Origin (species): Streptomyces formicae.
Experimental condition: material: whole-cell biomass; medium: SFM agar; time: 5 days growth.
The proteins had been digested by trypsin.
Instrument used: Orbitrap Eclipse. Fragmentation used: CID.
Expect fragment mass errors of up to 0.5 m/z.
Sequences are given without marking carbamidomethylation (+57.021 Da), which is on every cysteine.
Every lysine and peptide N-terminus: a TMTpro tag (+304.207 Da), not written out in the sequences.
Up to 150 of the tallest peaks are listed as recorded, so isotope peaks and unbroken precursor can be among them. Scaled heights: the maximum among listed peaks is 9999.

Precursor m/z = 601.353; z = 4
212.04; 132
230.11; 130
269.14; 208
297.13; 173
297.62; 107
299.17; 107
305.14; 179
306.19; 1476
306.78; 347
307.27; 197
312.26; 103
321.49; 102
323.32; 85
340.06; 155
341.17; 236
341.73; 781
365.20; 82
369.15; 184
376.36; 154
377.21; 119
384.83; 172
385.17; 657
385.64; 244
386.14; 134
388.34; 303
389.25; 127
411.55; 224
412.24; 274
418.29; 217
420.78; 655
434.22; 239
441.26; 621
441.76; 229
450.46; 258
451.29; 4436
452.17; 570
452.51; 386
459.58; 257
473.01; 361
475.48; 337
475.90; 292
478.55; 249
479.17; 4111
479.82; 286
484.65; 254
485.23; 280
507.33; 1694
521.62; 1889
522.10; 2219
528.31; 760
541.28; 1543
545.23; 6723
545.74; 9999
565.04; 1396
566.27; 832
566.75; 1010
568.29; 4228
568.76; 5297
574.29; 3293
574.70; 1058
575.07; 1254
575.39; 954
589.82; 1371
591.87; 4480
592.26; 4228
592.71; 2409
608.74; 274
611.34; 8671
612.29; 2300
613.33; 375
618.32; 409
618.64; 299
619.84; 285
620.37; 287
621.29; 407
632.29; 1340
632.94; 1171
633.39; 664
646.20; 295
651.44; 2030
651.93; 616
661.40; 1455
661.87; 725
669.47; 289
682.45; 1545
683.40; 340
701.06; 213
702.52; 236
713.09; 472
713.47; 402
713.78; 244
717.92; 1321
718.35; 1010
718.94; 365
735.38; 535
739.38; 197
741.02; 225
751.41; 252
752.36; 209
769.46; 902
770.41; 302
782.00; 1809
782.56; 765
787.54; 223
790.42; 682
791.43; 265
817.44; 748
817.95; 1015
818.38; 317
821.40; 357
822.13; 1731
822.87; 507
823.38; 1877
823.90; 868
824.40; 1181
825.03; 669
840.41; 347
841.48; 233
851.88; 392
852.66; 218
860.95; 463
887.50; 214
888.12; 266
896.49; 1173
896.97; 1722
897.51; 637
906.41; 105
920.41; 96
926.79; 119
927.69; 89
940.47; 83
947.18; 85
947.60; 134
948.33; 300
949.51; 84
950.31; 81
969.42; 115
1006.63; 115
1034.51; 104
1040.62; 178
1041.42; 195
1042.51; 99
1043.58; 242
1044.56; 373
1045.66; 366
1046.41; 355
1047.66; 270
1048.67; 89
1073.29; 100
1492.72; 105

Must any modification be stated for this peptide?
None.

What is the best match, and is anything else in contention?
GKVEELGLQASACK - high, 99%

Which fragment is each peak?
y2++ (306.19) | y1+ (451.29) | y1+ isotope (452.17) | y7++ (541.28) | y2+ (611.34) | y2+ isotope (612.29) | b6++ (632.94) | b7++ (661.40) | y3+ (682.45) | y3+ isotope (683.40) | b8++ (717.92) | y4-H2O+ (751.41) | y4+ (769.46) | y4+ isotope (770.41) | b9++ (782.00) | b10++ (817.95) | y5-NH3+ (823.38) | y5+ (840.41) | y5+ isotope (841.48) | b12++ (896.97)

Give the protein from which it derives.
Serine/threonine protein phosphatase PstP (KY5_4101c, A0A291QBN8), residues 433 to 446.